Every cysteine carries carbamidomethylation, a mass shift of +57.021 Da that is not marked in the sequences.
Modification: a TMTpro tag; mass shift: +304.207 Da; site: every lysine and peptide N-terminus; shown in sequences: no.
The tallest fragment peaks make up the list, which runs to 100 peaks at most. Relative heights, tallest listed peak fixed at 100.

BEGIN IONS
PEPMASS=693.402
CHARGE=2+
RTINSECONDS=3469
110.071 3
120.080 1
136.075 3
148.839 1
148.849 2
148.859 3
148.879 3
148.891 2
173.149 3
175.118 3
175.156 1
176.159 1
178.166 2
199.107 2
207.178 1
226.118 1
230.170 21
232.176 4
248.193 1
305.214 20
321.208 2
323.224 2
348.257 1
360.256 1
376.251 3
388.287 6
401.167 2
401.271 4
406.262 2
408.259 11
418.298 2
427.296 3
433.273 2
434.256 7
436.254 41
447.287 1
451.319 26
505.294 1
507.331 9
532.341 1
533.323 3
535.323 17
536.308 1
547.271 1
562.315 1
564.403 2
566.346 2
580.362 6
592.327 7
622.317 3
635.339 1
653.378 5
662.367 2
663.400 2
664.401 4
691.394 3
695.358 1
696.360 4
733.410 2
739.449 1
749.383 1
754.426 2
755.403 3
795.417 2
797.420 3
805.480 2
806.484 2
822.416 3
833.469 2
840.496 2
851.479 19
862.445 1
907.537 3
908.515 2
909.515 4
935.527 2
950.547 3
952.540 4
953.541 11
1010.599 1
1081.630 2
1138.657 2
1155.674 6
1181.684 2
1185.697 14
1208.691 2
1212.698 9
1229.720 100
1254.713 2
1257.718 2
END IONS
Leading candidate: MVPTSDK (near certain, 99%)
Modifications: only the fixed ones
Matched intensity: 33%
Bond coverage: 6 of 6
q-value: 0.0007
Source protein: Elongation factor 2 (Eef2, P58252)
Residues: 401-407
Fragment annotation:
  305.214 cleaved tag
  401.167 int PTSD
  408.259 a1
  436.254 b1
  451.319 y1
  507.331 a2
  535.323 b2
  566.346 y2
  653.378 y3
  754.426 y4
  833.469 y5-H2O
  851.479 y5
  950.547 y6

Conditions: Source species: Mus musculus. Conditions of this sample: material: chondrocytes; extract: total protein (unenriched); fraction: 11. The protease here was trypsin. The peptides were measured on Orbitrap Fusion Lumos.